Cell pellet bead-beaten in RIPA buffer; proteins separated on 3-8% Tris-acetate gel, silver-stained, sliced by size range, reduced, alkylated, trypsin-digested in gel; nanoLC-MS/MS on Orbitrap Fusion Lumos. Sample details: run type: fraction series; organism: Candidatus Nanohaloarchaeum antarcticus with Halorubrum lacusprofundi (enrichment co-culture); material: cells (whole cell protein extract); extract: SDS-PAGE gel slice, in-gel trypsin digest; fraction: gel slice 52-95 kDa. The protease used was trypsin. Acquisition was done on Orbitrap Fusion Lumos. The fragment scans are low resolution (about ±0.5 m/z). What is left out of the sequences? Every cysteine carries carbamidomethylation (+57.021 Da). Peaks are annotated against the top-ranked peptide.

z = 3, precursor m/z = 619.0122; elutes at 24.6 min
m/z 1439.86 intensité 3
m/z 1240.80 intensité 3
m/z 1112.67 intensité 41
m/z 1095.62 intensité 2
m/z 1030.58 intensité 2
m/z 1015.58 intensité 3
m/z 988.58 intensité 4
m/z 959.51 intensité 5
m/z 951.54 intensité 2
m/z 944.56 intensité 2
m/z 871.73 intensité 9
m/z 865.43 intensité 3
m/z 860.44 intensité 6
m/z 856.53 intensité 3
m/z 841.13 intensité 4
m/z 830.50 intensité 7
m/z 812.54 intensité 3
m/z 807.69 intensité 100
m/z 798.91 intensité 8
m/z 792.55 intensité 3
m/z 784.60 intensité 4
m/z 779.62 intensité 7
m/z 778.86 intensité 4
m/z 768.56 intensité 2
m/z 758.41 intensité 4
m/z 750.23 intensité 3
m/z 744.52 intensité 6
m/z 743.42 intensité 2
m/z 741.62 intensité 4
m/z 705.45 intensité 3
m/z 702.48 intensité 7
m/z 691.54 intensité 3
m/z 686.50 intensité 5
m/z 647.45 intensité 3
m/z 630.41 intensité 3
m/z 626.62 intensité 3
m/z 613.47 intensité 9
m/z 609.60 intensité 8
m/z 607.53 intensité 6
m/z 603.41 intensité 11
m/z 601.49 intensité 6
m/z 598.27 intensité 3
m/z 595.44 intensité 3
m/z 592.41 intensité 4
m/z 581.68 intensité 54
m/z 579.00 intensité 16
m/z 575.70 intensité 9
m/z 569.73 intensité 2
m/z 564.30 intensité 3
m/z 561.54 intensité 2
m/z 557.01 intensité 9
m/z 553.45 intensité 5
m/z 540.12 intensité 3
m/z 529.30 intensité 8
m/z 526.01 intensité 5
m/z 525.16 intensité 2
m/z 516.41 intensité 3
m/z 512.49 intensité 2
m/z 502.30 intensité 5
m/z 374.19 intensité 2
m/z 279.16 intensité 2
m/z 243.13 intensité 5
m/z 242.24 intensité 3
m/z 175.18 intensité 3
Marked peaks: 175.18 y1 +R, 502.30 y4 +VID, 603.41 y5 +T, 702.48 y6 +V, 830.50 y7 +Q, 1015.58 y9 +GQ, 1112.67 y10 +P, 557.01 y10++, 1240.80 y11 +K, 686.50 y12++ +M, 807.69 y15++ +GGQ, 871.73 y16++ +K, 581.68 y16+++, 242.24 b2 +IK, 743.42 b7, 841.13 b16++, 812.54 y7-H2O, 1095.62 y10-NH3, 575.70 y16-H2O+++ or y16-NH3+++, 798.91 y15-NH3++ or y15-H2O++, 613.47 precursor-H2O+++
Ranked matches: {"IKGGQMKPGQQVTVIDR": "confident, 99%"}
Molecular formula: C79H139N25O24S | Explained intensity: 64%